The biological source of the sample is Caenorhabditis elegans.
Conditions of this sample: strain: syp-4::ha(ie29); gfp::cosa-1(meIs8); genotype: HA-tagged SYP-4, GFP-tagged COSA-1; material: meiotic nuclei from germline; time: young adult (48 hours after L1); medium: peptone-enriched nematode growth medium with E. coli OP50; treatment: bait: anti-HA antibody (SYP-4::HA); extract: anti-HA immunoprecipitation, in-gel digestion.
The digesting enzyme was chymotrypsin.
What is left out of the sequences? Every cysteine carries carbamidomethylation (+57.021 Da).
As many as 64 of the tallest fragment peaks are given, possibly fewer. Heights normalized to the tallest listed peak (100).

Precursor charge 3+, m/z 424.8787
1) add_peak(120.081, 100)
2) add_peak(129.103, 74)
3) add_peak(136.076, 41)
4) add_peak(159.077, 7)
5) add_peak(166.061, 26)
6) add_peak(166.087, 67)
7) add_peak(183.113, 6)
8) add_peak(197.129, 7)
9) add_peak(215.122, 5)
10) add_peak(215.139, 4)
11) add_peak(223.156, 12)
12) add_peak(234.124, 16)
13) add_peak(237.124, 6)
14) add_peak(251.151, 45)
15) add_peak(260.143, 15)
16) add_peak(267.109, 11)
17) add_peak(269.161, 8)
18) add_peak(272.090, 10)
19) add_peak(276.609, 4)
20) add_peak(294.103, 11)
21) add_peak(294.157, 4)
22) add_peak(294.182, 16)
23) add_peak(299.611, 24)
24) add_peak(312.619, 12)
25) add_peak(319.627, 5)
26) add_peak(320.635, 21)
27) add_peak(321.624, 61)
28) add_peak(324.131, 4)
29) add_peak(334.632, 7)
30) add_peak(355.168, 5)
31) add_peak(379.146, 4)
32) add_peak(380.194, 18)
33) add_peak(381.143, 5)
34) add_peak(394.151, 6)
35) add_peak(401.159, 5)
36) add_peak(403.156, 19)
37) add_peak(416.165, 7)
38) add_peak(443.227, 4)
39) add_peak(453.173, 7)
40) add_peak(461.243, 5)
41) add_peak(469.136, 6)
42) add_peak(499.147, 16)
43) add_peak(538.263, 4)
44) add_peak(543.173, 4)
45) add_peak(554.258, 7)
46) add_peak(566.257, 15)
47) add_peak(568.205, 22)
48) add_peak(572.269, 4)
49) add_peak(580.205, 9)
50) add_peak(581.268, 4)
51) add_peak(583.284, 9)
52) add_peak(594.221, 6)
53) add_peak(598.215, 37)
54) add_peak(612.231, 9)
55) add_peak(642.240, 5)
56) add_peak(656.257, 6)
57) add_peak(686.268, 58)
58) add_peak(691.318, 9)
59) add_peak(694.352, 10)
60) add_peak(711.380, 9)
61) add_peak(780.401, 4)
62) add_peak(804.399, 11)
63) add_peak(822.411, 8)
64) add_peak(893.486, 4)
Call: IHEGEKQVDAF (confidence 99%)
Modified residues: none; Calculated mass: 1271.6146 Da; Intensity explained: 32%; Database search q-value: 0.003; Protein match: Carboxylesterase type B domain-containing protein (cest-25, Q9BL43); Position in protein: 32-42; Protein's organism: Caenorhabditis elegans; Neutral mass: 1271.614 Da; Order not shown by the fragments: I1-H2, G4-E5
Ion assignments:
- y1, 166.09
- y2, 237.12
- b2, 251.15
- b3, 380.19
- b5, 566.26
- b6, 694.35
- b7, 822.41
- b8²⁺, 461.24
- b7-H2O, 804.40
- a2, 223.16
- a5, 538.26
- HEG internal, 324.13
- GEKQ internal, 443.23
- HEGE internal, 453.17
- imm. F, 120.08